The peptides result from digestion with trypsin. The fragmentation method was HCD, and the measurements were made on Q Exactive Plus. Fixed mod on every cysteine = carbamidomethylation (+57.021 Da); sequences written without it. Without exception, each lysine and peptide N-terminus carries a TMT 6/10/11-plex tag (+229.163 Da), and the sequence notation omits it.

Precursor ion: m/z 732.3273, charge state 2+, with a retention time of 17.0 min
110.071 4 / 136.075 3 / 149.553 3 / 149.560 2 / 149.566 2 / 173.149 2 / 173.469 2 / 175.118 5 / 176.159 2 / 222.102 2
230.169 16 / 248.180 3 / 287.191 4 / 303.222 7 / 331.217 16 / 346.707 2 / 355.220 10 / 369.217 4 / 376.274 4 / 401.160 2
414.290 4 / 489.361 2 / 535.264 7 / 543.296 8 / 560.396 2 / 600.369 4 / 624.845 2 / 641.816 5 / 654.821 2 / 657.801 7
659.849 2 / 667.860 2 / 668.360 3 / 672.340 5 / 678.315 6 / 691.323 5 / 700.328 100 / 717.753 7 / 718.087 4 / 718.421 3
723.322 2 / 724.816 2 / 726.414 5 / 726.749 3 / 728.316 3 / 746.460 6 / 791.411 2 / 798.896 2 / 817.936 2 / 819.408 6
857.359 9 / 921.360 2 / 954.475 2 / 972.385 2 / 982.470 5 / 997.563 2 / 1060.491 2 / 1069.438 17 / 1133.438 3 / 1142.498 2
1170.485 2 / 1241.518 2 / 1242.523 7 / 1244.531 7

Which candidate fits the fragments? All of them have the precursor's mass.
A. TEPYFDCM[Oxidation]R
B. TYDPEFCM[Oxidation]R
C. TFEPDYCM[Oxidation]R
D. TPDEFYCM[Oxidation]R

D

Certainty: 0.99
Matched peaks: 700.328 is parent-CH4SO^2; 1069.438 is y(8)-CH4SO; 331.217 is b(1); 230.169 is intact tag; 857.359 is y(6)-CH4SO; 543.296 is b(3); 303.222 is a(1); 819.408 is b(5); 672.340 is b(4); 175.118 is y(1); 982.470 is b(6); 728.316 is y(5)-CH4SO; 1133.438 is y(8); 136.075 is imm(Y); 954.475 is a(6); 1142.498 is b(7); 791.411 is a(5); 921.360 is y(6); 972.385 is y(7)-CH4SO; 723.322 is parent-H2O^2